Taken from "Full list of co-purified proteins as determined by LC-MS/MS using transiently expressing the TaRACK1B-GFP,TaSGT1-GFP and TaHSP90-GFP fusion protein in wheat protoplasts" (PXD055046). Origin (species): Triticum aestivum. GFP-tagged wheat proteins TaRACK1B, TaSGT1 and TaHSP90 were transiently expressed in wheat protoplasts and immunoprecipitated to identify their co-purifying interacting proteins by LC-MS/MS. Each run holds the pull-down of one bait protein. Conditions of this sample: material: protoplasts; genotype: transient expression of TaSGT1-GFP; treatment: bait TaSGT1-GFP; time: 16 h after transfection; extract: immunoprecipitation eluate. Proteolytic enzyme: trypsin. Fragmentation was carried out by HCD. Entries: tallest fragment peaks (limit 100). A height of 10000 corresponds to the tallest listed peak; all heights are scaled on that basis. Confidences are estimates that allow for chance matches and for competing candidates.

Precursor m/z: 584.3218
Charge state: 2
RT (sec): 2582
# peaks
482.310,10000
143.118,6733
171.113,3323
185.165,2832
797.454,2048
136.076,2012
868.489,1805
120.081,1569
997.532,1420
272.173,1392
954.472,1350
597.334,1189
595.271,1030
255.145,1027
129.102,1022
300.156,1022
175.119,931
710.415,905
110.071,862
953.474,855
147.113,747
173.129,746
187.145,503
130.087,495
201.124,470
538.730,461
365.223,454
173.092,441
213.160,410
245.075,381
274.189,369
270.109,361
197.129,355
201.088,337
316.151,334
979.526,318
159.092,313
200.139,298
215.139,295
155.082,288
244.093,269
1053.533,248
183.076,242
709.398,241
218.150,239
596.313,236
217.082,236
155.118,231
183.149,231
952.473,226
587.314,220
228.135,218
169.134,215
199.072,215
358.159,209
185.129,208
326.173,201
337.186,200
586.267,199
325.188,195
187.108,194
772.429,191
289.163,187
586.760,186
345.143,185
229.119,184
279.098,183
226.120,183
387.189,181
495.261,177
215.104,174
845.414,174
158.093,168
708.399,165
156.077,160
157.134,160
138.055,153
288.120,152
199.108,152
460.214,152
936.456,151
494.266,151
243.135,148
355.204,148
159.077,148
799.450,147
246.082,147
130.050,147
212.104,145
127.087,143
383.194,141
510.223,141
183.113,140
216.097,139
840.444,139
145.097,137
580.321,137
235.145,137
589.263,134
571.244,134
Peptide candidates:
1. GIEASLDPIPR	0.99
Modifications: none
Calculated monoisotopic mass: 1166.6295 Da
Precursor mass error: -0.4 ppm
Intensity explained: 59%
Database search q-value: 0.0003
Measured neutral mass: 1166.629 Da
Stretches of unproven order: G1-I2, P8-I9
Annotation:
- y1, 175.119
- y2, 272.173
- y4, 482.310
- y5, 597.334
- y6, 710.415
- y7, 797.454
- y8, 868.489
- y9, 997.532
- b2, 171.113
- b3, 300.156
- y1-NH3, 158.093
- y2-NH3, 255.145
- y9-H2O, 979.526
- a2, 143.118
- int(AS), 159.077
- int(EA-CO), 173.092
- int(SL-CO), 173.129
- int(EA-H2O), 183.076
- int(SL-H2O), 183.113
- int(EA), 201.088
- int(SL), 201.124
- int(IE-CO), 215.139
- int(LD), 229.119
- int(IE), 243.135
- int(EAS-H2O), 270.109
- int(EAS), 288.120
- int(SLD), 316.151
- int(LDP), 326.173
- int(ASLD), 387.189